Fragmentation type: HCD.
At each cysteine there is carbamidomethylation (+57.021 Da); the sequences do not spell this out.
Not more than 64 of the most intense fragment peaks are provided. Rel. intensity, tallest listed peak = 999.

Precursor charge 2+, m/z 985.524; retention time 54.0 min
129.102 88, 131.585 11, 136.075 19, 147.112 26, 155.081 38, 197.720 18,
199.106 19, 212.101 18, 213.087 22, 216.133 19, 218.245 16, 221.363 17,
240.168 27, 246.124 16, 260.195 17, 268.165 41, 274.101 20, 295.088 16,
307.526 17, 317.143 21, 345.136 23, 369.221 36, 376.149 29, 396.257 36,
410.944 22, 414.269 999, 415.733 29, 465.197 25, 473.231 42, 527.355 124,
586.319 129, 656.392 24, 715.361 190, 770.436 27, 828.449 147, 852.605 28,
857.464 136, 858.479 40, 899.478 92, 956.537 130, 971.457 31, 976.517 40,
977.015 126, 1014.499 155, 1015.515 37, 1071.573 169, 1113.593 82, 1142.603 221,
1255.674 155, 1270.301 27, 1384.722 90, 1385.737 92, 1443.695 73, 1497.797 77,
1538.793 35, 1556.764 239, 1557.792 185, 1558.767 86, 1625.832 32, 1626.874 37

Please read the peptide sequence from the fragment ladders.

The precursor at m/z 985.524, charge 2+, has a neutral mass of 1969.033 Da.

With water plus a proton (19.018) as the starting point, the y ladder from the C-terminus reads:
y1 147.112: +128.094 = K
y2 260.195: +113.083 = L/I
y4 414.269: +154.074 = maybe G + P; order not shown
y5 527.355: +113.086 = L/I
y6 656.392: +129.037 = E
y7 770.436: +114.044 = N
y8 857.464: +87.028 = S
y9 956.537: +99.073 = V
y10 1071.573: +115.036 = D
y11 1142.603: +71.030 = A
y12 1255.674: +113.071 = L/I
y13 1384.722: +129.048 = E
y14 1497.797: +113.075 = L/I
Spacing between the final y ion and MH+: 472.24 = an unread stretch

Start at 1.007 (a proton) and follow the b series from the N-terminus:
b2 216.133: +215.126 = maybe K + S; order not shown
b 473.231: +257.098 = maybe A + W, or C(+57.02) + P, or E + Q; order not shown
b 586.319: +113.088 = L/I
b 715.361: +129.042 = E
b 828.449: +113.088 = L/I
b 899.478: +71.029 = A
b 1014.499: +115.021 = D
b 1443.695: +429.196 = an unread stretch
b 1556.764: +113.069 = L/I

Combined: [gap 215.126][gap 257.098]LELADVSNEL[gap 154.074]LK. These steps give only the mass of each gap. Read L as L or I.

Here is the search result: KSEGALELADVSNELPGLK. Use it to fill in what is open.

- KS: calculated 215.127, observed 215.126
- EGA: calculated 257.101, observed 257.098
- PG: calculated 154.074, observed 154.074
Whole peptide: calculated 1969.037 Da, measured 1969.033.

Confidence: high
Ion assignments:
y4+ 414.269
b15+ 1556.764
y11+ 1142.603
b7+ 715.361
y10+ 1071.573
b10+ 1014.499
y12+ 1255.674
b8+ 828.449
y8+ 857.464
y9+ 956.537
b6+ 586.319
p-NH3++ 977.015
y5+ 527.355
y13+ iso1 1385.737
b9+ 899.478
y13+ 1384.722
y1-H2O+ 129.102
b11+ 1113.593
y14+ 1497.797
b14+ 1443.695
b5+ 473.231
internal LPG 268.165
p-H2O++ 976.517
internal PG 155.081
y4-H2O+ 396.257
b15-H2O+ 1538.793
y7+ 770.436
y1+ 147.112
y6+ 656.392
internal SEGA 345.136
internal SEG 274.101
b2+ 216.133
b2-NH3+ 199.106
y2+ 260.195